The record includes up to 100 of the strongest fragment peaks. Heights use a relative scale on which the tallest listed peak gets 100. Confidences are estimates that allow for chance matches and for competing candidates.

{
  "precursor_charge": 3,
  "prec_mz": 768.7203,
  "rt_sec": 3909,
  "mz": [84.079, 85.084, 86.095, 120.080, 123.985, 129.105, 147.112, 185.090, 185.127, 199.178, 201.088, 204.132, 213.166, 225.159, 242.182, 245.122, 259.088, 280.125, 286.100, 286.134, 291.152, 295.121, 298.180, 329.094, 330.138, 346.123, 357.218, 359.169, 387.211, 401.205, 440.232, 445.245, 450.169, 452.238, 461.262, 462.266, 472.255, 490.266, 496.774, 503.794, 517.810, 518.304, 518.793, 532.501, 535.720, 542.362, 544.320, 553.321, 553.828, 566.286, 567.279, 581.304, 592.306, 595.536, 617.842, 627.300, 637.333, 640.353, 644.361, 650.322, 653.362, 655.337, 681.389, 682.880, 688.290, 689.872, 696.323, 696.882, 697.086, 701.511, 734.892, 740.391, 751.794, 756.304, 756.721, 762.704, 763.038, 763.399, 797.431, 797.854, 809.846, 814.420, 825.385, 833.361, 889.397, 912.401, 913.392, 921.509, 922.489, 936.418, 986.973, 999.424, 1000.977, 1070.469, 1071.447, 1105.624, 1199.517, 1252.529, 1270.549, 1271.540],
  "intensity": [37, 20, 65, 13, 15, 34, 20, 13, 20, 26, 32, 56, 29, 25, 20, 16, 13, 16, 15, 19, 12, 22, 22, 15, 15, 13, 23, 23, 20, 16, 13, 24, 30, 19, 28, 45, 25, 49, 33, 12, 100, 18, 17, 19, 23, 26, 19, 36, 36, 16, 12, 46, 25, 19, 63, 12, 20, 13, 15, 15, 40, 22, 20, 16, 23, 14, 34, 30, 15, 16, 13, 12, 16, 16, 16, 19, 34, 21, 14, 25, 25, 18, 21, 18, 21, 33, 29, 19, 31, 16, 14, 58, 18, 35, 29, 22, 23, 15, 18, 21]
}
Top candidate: KLDSHLGGLLAEASSEEDFTGK [firm, 99%]
Modifications: none; Chemical formula: C99H158N26O37; Calculated monoisotopic mass: 2303.1281 Da; Precursor mass error: +4.7 ppm; Intensity explained: 40%; Bonds covered: 14 of 21; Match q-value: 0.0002; Protein match: Leucine aminopeptidase 3 (L484_002874, W9RX96); Residues whose order the peaks leave open: K1-L2, S4-H5, L6-L9, D18-T20
Peak annotations: 86.10 -> imm L/I | 120.08 -> imm F | 147.11 -> y1 | 204.13 -> y2 | 225.16 -> b2-NH3 | 242.18 -> b2 | 291.15 -> b5++ | 346.12 -> internal-SEE | 357.22 -> b3 | 461.26 -> b9++ | 517.81 -> b10++ | 544.32 -> b11-H2O++ | 553.32 -> b11++ | 567.28 -> y5 | 581.30 -> b5 | 617.84 -> b12++ | 644.36 -> b13-H2O++ | 653.36 -> b13++ | 696.32 -> y6 | 696.88 -> b14++ | 740.39 -> b15++ | 762.70 -> precursor-H2O+++ | 763.04 -> precursor-NH3+++ | 912.40 -> y8 | 921.51 -> b9 | 999.42 -> y9 | 1070.47 -> y10 | 1105.62 -> b11 | 1199.52 -> y11 | 1252.53 -> y12-H2O | 1270.55 -> y12

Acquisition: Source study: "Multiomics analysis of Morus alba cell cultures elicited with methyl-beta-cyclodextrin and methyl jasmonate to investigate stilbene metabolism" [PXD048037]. Taxonomy: Morus alba. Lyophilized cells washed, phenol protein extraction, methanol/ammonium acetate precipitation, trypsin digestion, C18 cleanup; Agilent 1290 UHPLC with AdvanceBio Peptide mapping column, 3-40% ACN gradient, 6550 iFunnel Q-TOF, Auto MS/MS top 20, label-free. The sample: material: suspension culture cells; extract: total protein, phenol extraction, tryptic digest; time: 24 h. Proteolysis was carried out with trypsin. MS/MS on 6550 iFunnel Q-TOF LC/MS, fragmentation by CID.